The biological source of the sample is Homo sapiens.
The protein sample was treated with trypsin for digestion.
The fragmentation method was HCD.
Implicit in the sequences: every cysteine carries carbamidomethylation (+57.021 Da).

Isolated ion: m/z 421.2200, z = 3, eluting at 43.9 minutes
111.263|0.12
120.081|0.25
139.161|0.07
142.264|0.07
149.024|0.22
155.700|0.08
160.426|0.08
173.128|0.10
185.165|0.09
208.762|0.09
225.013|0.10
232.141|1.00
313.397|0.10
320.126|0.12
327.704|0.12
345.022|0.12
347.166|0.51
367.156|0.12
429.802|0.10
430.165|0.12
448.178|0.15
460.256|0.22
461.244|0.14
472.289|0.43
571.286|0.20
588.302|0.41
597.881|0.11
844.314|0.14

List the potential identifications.
FGDQLLQIDGR
Confidence: 90%

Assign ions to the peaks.
232.14 -> y2, 347.17 -> y3, 460.26 -> y4, 588.30 -> y5, 320.13 -> b3, 448.18 -> b4, 571.29 -> y5-NH3, 430.17 -> b4-H2O, 120.08 -> imm(F)

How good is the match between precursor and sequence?
The m/z should be 421.2227 in theory, so the error is -6.4 ppm.

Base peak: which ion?
The peak at m/z 232.141 is assigned to y2, which represents the last 2 residues (GR), charge 1+.